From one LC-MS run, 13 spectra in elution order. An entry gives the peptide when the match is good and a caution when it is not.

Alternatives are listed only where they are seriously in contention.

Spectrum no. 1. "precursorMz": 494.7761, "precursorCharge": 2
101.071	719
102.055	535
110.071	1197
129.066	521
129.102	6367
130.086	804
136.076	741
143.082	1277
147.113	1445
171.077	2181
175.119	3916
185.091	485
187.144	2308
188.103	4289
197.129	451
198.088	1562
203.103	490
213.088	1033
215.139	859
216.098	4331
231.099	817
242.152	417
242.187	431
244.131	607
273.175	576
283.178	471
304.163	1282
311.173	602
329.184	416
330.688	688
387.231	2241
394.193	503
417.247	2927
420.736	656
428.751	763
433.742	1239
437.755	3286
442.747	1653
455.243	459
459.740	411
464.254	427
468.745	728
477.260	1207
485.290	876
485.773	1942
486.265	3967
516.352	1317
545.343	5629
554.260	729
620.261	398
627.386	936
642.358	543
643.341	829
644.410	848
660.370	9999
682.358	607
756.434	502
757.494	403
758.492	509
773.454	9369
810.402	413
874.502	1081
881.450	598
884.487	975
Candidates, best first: {"NTLDKIER": "confident, 99%"}
Calculated monoisotopic mass: 987.5349 Da | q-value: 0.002
Ion assignments:
ion	m/z
immonium E	102.055
y1	175.119
internal TL-CO	187.144
a2	188.103
internal TL-H2O	197.129
b2-H2O	198.088
internal TL	215.139
b2	216.098
internal KI	242.187
internal DK	244.131
y4²⁺	273.175
y2	304.163
b3-H2O	311.173
b3	329.184
y5²⁺	330.688
y6²⁺	387.231
y3	417.247
y7-H2O²⁺	428.751
y7²⁺	437.755
precursor-H2O²⁺	485.773
precursor-NH3²⁺	486.265
y4	545.343
y5-H2O	642.358
y5-NH3	643.341
y5	660.370
y6-NH3	756.434
y6	773.454
y7	874.502

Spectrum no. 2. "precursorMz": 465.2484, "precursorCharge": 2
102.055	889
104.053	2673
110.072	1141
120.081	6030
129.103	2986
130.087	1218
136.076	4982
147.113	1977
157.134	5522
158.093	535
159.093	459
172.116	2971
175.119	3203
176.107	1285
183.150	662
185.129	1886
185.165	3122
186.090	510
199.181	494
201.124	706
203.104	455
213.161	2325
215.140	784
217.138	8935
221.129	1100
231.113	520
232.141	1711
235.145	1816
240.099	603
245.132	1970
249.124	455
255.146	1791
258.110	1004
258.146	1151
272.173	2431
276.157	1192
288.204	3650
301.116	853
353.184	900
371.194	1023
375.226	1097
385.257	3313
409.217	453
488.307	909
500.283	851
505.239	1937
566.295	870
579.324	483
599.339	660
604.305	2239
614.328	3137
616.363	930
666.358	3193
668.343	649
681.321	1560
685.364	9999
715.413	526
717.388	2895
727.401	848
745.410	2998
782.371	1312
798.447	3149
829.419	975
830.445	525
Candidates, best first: {"MLANDIPR": "confident, 99%"}
Calculated monoisotopic mass: 928.4800 Da | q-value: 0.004
Ion assignments:
ion	m/z
immonium M	104.053
y1-NH3	158.093
y1	175.119
a2	217.138
b2	245.132
y2-NH3	255.146
y2	272.173
internal AND	301.116
y3	385.257
y4	500.283
y5	614.328
y6-NH3	668.343
y6	685.364
y7	798.447

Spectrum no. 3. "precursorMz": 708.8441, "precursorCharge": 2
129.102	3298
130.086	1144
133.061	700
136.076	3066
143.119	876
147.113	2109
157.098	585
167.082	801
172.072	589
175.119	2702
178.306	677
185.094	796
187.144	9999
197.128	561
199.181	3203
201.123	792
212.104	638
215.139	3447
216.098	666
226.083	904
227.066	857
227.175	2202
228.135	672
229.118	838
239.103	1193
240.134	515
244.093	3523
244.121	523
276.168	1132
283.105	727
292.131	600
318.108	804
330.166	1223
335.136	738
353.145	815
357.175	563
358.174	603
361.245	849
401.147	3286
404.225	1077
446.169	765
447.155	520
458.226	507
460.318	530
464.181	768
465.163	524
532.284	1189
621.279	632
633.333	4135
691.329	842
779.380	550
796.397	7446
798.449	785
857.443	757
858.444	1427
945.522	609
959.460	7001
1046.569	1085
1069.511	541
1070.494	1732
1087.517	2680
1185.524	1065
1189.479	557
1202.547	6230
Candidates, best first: {"TLDQYYTQQTR": "confident, 99%"}
Calculated monoisotopic mass: 1415.6681 Da | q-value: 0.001
Ion assignments:
ion	m/z
immonium Y	136.076
y1	175.119
a2	187.144
b2-H2O	197.128
internal LD-CO	201.123
b2	215.139
internal DQ-CO	216.098
internal LD	229.118
internal DQ	244.093
y2	276.168
internal QY	292.131
b3	330.166
internal LDQ	357.175
internal TQQ	358.174
y3	404.225
b4	458.226
y4	532.284
y5	633.333
y6	796.397
y7	959.460
y8-H2O	1069.511
y8-NH3	1070.494
y8	1087.517
y9-NH3	1185.524
y9	1202.547

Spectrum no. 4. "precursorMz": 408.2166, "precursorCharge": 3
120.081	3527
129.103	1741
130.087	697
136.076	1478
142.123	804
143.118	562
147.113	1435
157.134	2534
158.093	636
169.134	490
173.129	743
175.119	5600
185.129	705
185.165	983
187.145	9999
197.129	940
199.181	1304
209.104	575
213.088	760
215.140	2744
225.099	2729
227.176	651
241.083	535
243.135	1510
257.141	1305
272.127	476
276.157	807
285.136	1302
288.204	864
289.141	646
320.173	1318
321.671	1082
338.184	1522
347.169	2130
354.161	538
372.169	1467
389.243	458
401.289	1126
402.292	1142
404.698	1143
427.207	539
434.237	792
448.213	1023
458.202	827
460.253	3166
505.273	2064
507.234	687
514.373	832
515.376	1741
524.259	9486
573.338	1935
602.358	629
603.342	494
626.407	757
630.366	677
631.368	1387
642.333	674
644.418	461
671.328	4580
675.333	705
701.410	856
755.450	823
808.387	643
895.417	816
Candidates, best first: {"TLVTHFPHDR": "probable, 95%"}
Calculated monoisotopic mass: 1221.6255 Da | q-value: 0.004
Ion assignments:
ion	m/z
immonium F	120.081
y1-NH3	158.093
y1	175.119
a2	187.145
b2-H2O	197.129
b2	215.140
internal HF-CO	257.141
internal HF	285.136
internal VTH-H2O	320.173
internal VTH	338.184
y6²⁺	404.698
y3	427.207
y4-NH3	507.234
y4	524.259
y5	671.328
y6	808.387

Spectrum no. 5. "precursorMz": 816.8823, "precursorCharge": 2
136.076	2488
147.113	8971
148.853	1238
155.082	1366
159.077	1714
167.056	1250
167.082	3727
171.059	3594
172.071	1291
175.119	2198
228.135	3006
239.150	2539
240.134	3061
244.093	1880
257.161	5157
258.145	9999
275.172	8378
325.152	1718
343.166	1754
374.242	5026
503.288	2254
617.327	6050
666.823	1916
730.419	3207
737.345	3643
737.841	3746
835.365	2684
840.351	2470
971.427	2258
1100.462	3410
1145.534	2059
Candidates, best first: none found

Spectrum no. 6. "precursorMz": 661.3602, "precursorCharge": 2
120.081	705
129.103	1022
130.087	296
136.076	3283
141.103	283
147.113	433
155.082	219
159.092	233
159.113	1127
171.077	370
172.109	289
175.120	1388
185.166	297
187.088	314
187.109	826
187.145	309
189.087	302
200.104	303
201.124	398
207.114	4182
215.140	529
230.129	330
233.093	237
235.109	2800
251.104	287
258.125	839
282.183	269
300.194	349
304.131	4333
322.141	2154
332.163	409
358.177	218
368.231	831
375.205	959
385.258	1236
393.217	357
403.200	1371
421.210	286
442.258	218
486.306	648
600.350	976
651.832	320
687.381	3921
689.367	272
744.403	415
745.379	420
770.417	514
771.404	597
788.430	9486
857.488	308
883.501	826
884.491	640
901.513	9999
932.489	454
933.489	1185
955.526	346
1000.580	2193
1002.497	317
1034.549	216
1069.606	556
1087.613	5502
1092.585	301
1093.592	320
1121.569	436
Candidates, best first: {"AYSVLTSNTPLR": "confident, 99%"}
Calculated monoisotopic mass: 1320.7038 Da | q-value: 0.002
Ion assignments:
ion	m/z
immonium Y	136.076
internal SV-CO	159.113
internal TS-H2O	171.077
y1	175.120
internal SV	187.109
internal LT-CO	187.145
internal TS	189.087
a2	207.114
internal LT	215.140
internal YS-H2O	233.093
b2	235.109
internal YS	251.104
internal SVL-H2O	282.183
internal SVL	300.194
b3-H2O	304.131
b3	322.141
y3-NH3	368.231
y3	385.258
a4	393.217
b4-H2O	403.200
b4	421.210
y8-H2O²⁺	442.258
y4	486.306
y5	600.350
y6	687.381
y7-H2O	770.417
y7-NH3	771.404
y7	788.430
y8-H2O	883.501
y8-NH3	884.491
y8	901.513
y9	1000.580
y10-H2O	1069.606
y10	1087.613

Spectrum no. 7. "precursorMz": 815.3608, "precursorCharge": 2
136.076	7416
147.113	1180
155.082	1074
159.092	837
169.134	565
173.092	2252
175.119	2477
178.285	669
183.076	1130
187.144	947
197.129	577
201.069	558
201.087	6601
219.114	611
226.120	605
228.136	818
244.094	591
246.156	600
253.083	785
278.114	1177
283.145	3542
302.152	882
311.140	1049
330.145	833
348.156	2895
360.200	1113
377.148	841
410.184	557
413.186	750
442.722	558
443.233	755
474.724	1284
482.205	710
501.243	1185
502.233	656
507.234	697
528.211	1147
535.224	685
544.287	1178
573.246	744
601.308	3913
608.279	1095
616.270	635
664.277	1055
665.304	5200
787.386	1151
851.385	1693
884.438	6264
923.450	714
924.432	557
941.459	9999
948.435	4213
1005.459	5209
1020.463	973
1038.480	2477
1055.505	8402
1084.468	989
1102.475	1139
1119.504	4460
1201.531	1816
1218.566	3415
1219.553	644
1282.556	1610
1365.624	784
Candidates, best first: {"EAFYNGPWGTM[Oxidation]NAR": "confident, 99%"}
Calculated monoisotopic mass: 1628.7042 Da | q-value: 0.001
Ion assignments:
ion	m/z
immonium Y	136.076
internal GP	155.082
immonium W	159.092
a2	173.092
y1	175.119
b2-H2O	183.076
b2	201.087
internal AF	219.114
y2	246.156
internal YN	278.114
internal FY-CO	283.145
internal FY	311.140
b3-H2O	330.145
b3	348.156
y3	360.200
y8-CH4SO²⁺	442.722
y8²⁺	474.724
internal FYNG	482.205
y4	507.234
y5-CH4SO	544.287
y6-CH4SO	601.308
y5	608.279
b6-H2O	664.277
y6	665.304
y7-CH4SO	787.386
y7	851.385
y8-CH4SO	884.438
y9-CH4SO	941.459
y8	948.435
y9	1005.459
y10-CH4SO	1055.505
y10-NH3	1102.475
y10	1119.504
y11-CH4SO	1218.566
y11	1282.556

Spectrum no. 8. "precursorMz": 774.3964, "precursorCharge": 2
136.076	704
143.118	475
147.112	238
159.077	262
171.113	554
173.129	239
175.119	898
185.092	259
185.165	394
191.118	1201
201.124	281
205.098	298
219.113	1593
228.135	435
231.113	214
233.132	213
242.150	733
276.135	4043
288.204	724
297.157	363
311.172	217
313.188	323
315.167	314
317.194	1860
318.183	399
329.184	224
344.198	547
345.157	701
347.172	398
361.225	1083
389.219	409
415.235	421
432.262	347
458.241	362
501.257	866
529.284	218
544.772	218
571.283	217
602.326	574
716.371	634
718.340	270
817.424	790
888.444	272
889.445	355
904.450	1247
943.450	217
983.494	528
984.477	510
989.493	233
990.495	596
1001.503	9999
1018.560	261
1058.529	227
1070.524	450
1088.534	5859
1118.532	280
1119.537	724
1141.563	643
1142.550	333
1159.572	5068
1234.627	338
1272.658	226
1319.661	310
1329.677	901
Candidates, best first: {"AFGLASPSTNGLDAAR": "confident, 99%"}
Calculated monoisotopic mass: 1546.7740 Da | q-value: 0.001
Ion assignments:
ion	m/z
internal GL-CO	143.118
internal AS	159.077
internal GL	171.113
y1	175.119
internal SP	185.092
a2	191.118
internal FG	205.098
b2	219.113
internal GLA	242.150
b3	276.135
y3	317.194
internal FGL	318.183
internal GLAS	329.184
a4	361.225
b4	389.219
y10²⁺	501.257
y11²⁺	544.772
y12-H2O²⁺	571.283
y6	602.326
y7	716.371
y8	817.424
y9	904.450
y10-H2O	983.494
y10-NH3	984.477
y10	1001.503
y11-H2O	1070.524
y11	1088.534
y12-H2O	1141.563
y12-NH3	1142.550
y12	1159.572
y13	1272.658
y14	1329.677

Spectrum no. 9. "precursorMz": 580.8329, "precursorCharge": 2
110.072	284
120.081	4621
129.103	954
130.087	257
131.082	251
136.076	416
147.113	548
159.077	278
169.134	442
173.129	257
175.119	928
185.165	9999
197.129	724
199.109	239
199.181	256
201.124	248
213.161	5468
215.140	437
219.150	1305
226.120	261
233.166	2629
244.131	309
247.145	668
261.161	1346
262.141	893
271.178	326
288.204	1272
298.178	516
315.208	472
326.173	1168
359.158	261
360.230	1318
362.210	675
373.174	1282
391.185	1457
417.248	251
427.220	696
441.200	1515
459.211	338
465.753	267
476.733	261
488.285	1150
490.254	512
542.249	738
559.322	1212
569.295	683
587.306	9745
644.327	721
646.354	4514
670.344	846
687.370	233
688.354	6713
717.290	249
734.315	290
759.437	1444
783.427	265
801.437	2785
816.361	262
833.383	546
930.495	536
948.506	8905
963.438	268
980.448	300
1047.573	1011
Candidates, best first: none found

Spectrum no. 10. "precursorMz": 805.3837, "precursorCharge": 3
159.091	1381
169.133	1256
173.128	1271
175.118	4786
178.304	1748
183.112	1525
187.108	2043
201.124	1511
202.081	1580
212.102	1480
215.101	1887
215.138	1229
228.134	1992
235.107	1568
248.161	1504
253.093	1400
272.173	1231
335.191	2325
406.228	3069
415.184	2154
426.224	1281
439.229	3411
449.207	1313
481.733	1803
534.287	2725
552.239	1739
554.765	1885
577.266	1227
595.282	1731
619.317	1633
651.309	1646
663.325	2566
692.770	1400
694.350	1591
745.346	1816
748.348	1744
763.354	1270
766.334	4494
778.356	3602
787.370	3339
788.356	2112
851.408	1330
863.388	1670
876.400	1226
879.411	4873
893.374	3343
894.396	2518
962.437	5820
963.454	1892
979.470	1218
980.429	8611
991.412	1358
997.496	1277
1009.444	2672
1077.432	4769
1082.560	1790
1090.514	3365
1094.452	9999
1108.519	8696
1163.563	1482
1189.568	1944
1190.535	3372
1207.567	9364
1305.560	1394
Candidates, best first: unidentified

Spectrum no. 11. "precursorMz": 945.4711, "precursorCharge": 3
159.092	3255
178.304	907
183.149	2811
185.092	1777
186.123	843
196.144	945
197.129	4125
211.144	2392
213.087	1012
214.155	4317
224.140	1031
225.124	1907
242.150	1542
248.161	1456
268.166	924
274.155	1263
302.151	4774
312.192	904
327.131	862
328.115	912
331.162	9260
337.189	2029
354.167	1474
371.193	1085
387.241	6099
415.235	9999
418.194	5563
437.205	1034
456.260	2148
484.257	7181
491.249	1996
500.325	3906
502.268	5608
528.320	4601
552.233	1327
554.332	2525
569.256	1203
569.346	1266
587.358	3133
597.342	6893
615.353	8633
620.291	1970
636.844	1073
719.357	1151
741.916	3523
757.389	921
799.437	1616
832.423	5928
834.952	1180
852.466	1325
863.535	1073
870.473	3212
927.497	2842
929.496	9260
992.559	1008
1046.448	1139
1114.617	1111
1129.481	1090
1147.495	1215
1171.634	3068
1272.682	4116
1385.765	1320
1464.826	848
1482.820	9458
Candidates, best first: unidentified

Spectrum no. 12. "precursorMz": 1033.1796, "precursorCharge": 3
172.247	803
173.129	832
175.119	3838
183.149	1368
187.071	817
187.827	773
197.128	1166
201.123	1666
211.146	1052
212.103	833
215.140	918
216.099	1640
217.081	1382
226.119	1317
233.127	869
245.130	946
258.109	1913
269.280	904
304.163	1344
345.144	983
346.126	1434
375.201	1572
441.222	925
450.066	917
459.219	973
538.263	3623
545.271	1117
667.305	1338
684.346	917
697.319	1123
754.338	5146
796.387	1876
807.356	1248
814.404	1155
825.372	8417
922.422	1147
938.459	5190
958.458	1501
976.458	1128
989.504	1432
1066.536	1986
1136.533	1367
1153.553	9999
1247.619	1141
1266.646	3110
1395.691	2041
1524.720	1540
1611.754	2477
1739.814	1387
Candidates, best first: {"EGALSSSTVGSIVGLQSEEISQIASEYAER": "confident, 99%"}
Calculated monoisotopic mass: 3096.5099 Da | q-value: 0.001
Ion assignments:
ion	m/z
internal LS-CO	173.129
y1	175.119
b2	187.071
internal LS	201.123
internal QS	216.099
internal SE	217.081
b3	258.109
y2	304.163
internal QSE	345.144
internal SEE	346.126
y3	375.201
y4	538.263
y5	667.305
y6	754.338
y7-H2O	807.356
b9-H2O	814.404
y7	825.372
y8	938.459
b11-H2O	958.458
b11	976.458
y10-NH3	1136.533
y10	1153.553
y11	1266.646
y12	1395.691
y13	1524.720
y14	1611.754
y15	1739.814

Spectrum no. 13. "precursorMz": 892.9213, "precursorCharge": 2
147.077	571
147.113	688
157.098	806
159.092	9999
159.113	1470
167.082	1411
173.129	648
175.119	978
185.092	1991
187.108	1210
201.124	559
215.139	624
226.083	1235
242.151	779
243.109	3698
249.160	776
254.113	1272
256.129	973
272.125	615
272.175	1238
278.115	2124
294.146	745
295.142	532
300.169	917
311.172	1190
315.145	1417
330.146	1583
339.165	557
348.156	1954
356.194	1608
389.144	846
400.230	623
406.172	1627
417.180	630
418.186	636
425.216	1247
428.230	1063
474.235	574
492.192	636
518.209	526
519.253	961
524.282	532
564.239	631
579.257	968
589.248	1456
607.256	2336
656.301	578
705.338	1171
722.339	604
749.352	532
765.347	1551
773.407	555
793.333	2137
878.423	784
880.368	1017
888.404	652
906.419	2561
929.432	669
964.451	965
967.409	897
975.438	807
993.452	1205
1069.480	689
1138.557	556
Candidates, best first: unassigned

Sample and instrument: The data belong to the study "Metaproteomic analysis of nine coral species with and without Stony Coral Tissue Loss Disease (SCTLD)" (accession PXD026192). Sample details: organism: Pseudodiploria clivosa; material: coral nubbin (tissue with skeleton). The digestion used trypsin. These spectra were measured on Orbitrap Fusion Lumos.